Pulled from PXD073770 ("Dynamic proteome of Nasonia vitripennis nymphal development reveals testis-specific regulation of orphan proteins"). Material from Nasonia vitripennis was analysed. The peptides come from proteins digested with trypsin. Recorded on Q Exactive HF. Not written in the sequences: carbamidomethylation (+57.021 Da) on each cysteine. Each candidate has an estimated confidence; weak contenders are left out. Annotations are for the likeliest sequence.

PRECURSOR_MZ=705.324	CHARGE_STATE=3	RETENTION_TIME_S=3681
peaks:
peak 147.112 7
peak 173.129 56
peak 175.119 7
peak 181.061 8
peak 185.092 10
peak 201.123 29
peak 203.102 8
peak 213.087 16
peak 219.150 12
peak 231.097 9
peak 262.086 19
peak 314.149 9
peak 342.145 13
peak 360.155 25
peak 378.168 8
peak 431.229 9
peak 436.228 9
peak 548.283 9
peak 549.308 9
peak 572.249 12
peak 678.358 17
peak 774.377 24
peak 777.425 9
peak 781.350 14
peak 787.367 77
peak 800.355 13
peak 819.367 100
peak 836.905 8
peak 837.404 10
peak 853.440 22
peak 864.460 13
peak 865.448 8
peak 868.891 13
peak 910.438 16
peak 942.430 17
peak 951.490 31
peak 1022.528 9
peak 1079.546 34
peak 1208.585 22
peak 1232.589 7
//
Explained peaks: 572.249 (y_4) | 819.367 (y_12++) | 868.891 (y_13++ +V) | 942.430 (y_14++ +F) | 231.097 (b_2 +ET) | 378.168 (b_3 +F) | 342.145 (y_5-H2O++) | 800.355 (y_6-CH4SO) | 787.367 (y_12-CH4SO++) | 836.905 (y_13-CH4SO++) | 910.438 (y_14-CH4SO++) | 213.087 (b_2-H2O) | 360.155 (b_3-H2O) | 1232.589 (b_10-H2O) | 203.102 (a_2) | 774.377 (int(PLREYD)) | 837.404 (y_13-CH4SO++ iso1)
Proposed peptides:
1. ETFVPLREYDYEYM[+15.9949]RS [highly likely, 90%]
Monoisotopic mass: 2112.9463 Da
Intensity explained: 50%
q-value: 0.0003
Protein match: Multifunctional fusion protein (A0A7M7LJ07)
Species: Nasonia vitripennis
Precursor neutral mass: 2112.950 Da